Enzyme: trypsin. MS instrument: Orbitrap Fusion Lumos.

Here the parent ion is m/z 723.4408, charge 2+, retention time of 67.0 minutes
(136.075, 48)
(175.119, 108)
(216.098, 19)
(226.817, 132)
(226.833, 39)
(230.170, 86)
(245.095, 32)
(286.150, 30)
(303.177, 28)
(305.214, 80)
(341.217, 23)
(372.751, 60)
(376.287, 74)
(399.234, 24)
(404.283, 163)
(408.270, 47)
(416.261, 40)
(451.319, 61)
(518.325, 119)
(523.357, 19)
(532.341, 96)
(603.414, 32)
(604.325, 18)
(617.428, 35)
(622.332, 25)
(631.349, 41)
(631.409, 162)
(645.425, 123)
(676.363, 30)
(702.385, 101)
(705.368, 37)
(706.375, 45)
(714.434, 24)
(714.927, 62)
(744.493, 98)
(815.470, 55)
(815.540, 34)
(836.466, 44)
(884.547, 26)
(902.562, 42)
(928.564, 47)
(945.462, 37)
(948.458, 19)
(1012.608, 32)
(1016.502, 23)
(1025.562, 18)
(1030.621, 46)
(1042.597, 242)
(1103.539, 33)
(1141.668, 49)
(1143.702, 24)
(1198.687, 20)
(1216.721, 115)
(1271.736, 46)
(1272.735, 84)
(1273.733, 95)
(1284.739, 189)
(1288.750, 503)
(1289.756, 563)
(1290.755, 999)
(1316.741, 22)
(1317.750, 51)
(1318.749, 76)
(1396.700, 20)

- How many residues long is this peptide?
  It has 10 residues.

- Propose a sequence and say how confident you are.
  {"[TMTpro]-VNLIASQIQR": "99%"}

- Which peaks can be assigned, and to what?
  175.119 = y1+, 303.177 = y2+, 416.261 = y3+, 631.349 = y5+, 702.385 = y6+, 815.470 = y7+, 928.564 = y8+, 1042.597 = y9+, 404.283 = b1+, 518.325 = b2+, 631.409 = b3+, 744.493 = b4+, 902.562 = b6+, 1030.621 = b7+, 1143.702 = b8+, 286.150 = y2-NH3+, 399.234 = y3-NH3+, 884.547 = b6-H2O+, 1012.608 = b7-H2O+, 376.287 = a1+, 603.414 = a3+, 714.434 = parent-H2O++, 714.927 = parent-NH3++, 341.217 = int. NLI, 305.214 = whole tag

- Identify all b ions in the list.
  b1, b2, b3, b4, b6, b7 and b8.